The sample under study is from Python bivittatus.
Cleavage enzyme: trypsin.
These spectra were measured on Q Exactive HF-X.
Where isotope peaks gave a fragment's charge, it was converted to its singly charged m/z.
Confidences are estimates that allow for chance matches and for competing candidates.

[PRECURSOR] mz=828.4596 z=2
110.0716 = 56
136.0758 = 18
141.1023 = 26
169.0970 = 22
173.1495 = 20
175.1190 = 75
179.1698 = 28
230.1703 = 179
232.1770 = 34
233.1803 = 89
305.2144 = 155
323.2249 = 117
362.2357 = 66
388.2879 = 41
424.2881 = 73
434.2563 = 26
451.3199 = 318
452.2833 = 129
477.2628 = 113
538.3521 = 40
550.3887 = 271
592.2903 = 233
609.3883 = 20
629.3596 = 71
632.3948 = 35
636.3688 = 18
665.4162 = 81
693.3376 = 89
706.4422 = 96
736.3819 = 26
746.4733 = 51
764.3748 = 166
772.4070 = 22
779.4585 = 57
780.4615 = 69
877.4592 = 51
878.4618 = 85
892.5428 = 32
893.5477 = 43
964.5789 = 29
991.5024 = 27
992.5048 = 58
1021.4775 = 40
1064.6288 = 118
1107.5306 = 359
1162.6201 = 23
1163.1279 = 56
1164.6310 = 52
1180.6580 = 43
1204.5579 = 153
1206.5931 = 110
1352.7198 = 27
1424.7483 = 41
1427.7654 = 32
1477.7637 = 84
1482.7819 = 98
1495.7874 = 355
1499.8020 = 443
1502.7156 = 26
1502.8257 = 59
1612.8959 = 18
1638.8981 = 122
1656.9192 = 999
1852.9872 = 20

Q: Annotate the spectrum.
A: y1 = 451.32, y2 = 550.39, y3 = 665.42, y4 = 779.46, y5 = 892.54, y7 = 1064.63, b1 = 362.24, b2 = 477.26, b3 = 592.29, b4 = 693.34, b5 = 764.37, b6 = 877.46, b7 = 991.50, y8-NH3 = 1162.62, a5 = 736.38, tag ion = 305.21

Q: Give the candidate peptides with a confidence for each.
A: (tmtpro)-GDDTALNDVK(tmtpro), 99%

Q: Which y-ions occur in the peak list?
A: y1, y2, y3, y4, y5 and y7.

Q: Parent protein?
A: Vitelline membrane outer layer protein 1-like (LOC103051918, A0A9F2R804), residues 172 to 181.

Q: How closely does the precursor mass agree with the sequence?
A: Calculation gives m/z 828.4584, hence an error of +1.4 ppm.

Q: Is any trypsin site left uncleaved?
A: None.